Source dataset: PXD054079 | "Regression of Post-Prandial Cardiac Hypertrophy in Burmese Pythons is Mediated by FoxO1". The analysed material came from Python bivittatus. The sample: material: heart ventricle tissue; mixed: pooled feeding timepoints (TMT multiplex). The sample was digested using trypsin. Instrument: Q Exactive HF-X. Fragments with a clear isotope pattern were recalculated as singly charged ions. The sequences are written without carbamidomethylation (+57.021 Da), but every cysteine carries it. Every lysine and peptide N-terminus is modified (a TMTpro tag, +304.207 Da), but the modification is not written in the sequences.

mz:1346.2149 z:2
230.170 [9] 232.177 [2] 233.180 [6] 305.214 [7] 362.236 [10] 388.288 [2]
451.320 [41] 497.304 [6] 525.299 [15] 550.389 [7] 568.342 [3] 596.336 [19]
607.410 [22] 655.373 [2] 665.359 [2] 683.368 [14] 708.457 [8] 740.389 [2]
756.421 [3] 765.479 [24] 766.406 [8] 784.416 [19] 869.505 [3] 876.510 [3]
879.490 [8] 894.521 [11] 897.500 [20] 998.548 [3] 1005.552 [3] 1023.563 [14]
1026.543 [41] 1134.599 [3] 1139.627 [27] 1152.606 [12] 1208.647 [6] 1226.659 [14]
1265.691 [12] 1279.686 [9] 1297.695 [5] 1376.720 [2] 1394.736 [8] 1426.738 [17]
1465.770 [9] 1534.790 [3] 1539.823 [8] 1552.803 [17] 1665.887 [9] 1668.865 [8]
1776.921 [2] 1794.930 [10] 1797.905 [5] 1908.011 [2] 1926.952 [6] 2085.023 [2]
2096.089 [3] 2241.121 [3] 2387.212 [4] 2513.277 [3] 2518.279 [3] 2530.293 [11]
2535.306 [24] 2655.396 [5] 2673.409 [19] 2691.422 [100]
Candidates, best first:
1. GYASTIELSAELEEEGTGVK - 99%
Modified residues: only the fixed ones
Calculated monoisotopic mass: 2690.4148 Da
Precursor error: +0.2 ppm
Matched intensity: 87%
Backbone bonds with an ion: 19 of 19
From protein: Alpha-2-macroglobulin-like protein 1 (LOC103063139, A0A9F5J6T7)
Protein positions: 319-338
Ion assignments:
  451.320 y1
  550.389 y2
  607.410 y3
  708.457 y4
  765.479 y5
  894.521 y6
  1023.563 y7
  1152.606 y8
  1265.691 y9
  1394.736 y10
  1465.770 y11
  1552.803 y12
  1665.887 y13
  1794.930 y14
  1908.011 y15
  2096.089 y17
  362.236 b1
  525.299 b2
  596.336 b3
  683.368 b4
  784.416 b5
  897.500 b6
  1026.543 b7
  1139.627 b8
  1226.659 b9
  1297.695 b10
  1426.738 b11
  1539.823 b12
  1668.865 b13
  1797.905 b14
  1926.952 b15
  2085.023 b17
  2241.121 b19
  876.510 y6-H2O
  1005.552 y7-H2O
  1134.599 y8-H2O
  1376.720 y10-H2O
  1534.790 y12-H2O
  1776.921 y14-H2O
  665.359 b4-H2O
  766.406 b5-H2O
  879.490 b6-H2O
  1208.647 b9-H2O
  1279.686 b10-H2O
  497.304 a2
  568.342 a3
  655.373 a4
  756.421 a5
  869.505 a6
  998.548 a7
  2691.422 precursor
  305.214 whole tag